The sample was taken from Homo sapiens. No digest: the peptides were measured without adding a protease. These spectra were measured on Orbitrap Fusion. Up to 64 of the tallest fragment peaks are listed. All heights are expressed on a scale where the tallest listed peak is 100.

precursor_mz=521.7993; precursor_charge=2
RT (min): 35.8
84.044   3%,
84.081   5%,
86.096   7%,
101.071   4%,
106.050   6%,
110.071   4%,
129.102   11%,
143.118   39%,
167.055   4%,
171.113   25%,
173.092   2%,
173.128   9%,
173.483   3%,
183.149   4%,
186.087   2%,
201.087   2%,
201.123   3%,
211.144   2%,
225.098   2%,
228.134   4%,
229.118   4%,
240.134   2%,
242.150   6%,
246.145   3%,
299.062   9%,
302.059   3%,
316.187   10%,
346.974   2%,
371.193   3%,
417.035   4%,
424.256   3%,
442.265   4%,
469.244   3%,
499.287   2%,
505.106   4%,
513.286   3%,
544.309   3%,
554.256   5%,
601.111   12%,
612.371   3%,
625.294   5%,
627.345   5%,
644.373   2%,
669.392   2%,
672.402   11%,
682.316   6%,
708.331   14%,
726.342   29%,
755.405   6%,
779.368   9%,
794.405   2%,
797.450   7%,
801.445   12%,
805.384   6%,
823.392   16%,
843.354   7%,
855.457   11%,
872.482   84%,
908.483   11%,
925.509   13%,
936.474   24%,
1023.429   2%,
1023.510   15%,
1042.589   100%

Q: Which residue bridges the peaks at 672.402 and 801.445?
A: Spacing 129.043 -> glutamate (E), residue mass 129.043.

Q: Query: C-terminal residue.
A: Valine (V)

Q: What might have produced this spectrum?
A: AVAEKLGQQV
Conf.: confident

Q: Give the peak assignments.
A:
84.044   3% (imm E-H2O),
84.081   5% (imm K-NH3),
86.096   7% (imm L/I),
101.071   4% (imm Q),
106.050   6% (n/a),
110.071   4% (n/a),
129.102   11% (n/a),
143.118   39% (a2+),
167.055   4% (n/a),
171.113   25% (b2+),
173.092   2% (n/a),
173.128   9% (n/a),
173.483   3% (n/a),
183.149   4% (n/a),
186.087   2% (n/a),
201.087   2% (n/a),
201.123   3% (n/a),
211.144   2% (n/a),
225.098   2% (n/a),
228.134   4% (y2-H2O+),
229.118   4% (y2-NH3+),
240.134   2% (n/a),
242.150   6% (b3+),
246.145   3% (y2+),
299.062   9% (n/a),
302.059   3% (n/a),
316.187   10% (n/a),
346.974   2% (n/a),
371.193   3% (b4+),
417.035   4% (n/a),
424.256   3% (n/a),
442.265   4% (internal-AEKL),
469.244   3% (n/a),
499.287   2% (b5+),
505.106   4% (n/a),
513.286   3% (precursor-NH3++),
544.309   3% (y5+),
554.256   5% (n/a),
601.111   12% (n/a),
612.371   3% (b6+),
625.294   5% (n/a),
627.345   5% (n/a),
644.373   2% (n/a),
669.392   2% (b7+),
672.402   11% (y6+),
682.316   6% (n/a),
708.331   14% (n/a),
726.342   29% (n/a),
755.405   6% (n/a),
779.368   9% (n/a),
794.405   2% (n/a),
797.450   7% (b8+),
801.445   12% (y7+),
805.384   6% (n/a),
823.392   16% (n/a),
843.354   7% (n/a),
855.457   11% (y8-NH3+),
872.482   84% (y8+),
908.483   11% (b9-NH3+),
925.509   13% (b9+),
936.474   24% (n/a),
1023.429   2% (n/a),
1023.510   15% (n/a),
1042.589   100% (precursor+)
Probable second peptide in the scan: SLSHEATPLS (2+, m/z 521.27): y1+ 106.050, b2+ 201.123, y3+ 316.187, b5+ 554.256, b6+ 625.294, b7+ 726.342, b8+ 823.392, b9+ 936.474